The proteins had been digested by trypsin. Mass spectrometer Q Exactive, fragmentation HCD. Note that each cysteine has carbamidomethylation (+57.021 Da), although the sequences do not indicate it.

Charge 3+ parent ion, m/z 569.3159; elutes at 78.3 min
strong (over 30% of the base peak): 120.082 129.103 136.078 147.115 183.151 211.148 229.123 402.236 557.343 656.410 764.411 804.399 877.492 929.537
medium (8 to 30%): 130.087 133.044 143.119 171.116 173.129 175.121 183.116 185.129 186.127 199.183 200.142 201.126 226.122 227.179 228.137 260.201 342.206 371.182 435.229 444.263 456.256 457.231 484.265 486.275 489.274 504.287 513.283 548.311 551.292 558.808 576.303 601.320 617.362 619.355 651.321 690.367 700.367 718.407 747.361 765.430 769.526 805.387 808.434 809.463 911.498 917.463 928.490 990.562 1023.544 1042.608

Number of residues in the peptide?
Number of residues: 18.

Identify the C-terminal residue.
Lysine (K).

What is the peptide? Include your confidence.
  VASYLLAALGGNSSPSAK [high]

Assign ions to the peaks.
y_1-H2O 129.103; y_1-NH3 130.087; imm Y 136.078; a_2 143.119; y_1 147.115; b_2 171.116; y_2-H2O 200.142; y_2-NH3 201.126; int LGG 228.137; y_4 402.236; int ASYL 435.229; y_5 489.274; y_6 576.303; b_7 718.407; y_8 747.361; y_9 804.399; y_10 917.463

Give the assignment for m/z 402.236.
The peak at m/z 402.236 comes from y_4, that is, the last 4 residues (PSAK), charge 1+.

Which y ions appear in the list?
y1, y4, y5, y6, y8, y9 and y10.

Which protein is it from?
Large ribosomal subunit protein P2 (RPLP2, P05387), residues 4 to 21.

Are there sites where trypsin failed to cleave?
No missed sites.